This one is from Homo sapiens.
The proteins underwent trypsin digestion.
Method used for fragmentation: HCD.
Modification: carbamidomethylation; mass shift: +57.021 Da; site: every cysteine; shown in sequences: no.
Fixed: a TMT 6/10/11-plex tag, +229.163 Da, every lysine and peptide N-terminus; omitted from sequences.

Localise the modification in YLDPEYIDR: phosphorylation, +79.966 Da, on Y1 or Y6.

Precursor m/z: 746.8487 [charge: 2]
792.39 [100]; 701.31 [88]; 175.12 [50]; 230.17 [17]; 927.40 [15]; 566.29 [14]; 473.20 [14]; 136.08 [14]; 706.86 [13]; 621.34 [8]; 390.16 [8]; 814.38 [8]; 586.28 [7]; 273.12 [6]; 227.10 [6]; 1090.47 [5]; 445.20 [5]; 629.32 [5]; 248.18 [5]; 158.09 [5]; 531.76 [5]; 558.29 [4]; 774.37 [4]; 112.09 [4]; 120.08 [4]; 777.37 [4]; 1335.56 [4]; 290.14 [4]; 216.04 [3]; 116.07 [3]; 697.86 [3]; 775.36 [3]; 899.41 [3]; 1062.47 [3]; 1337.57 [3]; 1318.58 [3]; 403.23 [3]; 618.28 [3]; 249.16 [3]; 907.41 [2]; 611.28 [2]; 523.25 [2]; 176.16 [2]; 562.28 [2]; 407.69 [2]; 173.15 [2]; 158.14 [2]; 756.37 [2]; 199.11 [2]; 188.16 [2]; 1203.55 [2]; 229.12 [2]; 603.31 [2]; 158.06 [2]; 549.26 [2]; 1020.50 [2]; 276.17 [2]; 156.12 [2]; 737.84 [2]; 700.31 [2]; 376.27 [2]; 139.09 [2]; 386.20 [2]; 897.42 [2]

The ions b3 at 701.31, y6 at 792.39 and b5 at 927.40 fit Y1 and not Y6. It sits on Y1: Y[+79.9663]LDPEYIDR.

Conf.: confident
Annotated peaks: y1 at 175.12, y2 at 290.14, y3 at 403.23, y4 at 566.29, y6 at 792.39, y7 at 907.41, y8 at 1020.50, b1 at 473.20, b2 at 586.28, b3 at 701.31, b5 at 927.40, b6 at 1090.47, b7 at 1203.55, b8 at 1318.58, y1-NH3 at 158.09, y2-NH3 at 273.12, y3-NH3 at 386.20, y4-NH3 at 549.26, y6-H2O at 774.37, y6-NH3 at 775.36, a1 at 445.20, a2 at 558.29, a5 at 899.41, a6 at 1062.47, parent-H3PO4^2+ at 697.86, parent-H2O^2+ at 737.84, internal-PE-CO at 199.11, internal-PE at 227.10, internal-LD at 229.12, internal-PEY at 390.16, internal-PEYID at 618.28, R-NH3 immonium at 112.09, Y immonium at 136.08, Y(ph) immonium at 216.04, whole tag at 230.17